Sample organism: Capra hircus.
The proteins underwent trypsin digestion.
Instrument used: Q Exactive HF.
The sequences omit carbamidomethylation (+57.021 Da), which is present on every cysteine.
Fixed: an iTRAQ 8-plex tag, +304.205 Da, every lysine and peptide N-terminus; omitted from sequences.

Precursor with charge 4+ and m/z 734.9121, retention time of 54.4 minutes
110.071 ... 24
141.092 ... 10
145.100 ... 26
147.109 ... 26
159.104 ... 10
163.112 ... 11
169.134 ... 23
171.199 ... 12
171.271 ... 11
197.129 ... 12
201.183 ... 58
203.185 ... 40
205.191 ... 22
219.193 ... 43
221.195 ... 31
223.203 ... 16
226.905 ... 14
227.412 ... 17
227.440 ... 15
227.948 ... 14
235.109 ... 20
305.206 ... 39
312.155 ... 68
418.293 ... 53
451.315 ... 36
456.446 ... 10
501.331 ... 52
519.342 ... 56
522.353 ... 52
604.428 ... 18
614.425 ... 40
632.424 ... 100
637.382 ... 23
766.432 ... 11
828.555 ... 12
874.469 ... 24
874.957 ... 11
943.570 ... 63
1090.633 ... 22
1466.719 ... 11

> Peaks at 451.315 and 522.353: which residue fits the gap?
The spacing comes out at 71.038. That corresponds to alanine (A), residue mass 71.037.

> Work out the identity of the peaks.
int(PV-CO) 169.134 | int(PV) 197.129 | int(PVD) 312.155 | b1 418.293 | y1 451.315 | b2-H2O 501.331 | b2 519.342 | y2 522.353 | a3 604.428 | b3-H2O 614.425 | b3 632.424 | y3 637.382 | y4 766.432 | b5 828.555 | y10^2+ 874.469 | b6 943.570 | b7 1090.633

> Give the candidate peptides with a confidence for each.
ITLPVDFVTADKFDEN(+0.98)AK, 99%

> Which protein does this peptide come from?
Phosphoglycerate kinase (PGK1, A0A452E122), residues 287 to 304.

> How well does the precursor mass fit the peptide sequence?
The m/z should be 734.9150 in theory, so the error is -4.0 ppm.

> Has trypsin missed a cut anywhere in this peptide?
Missed cleavage count: 1; located after K12.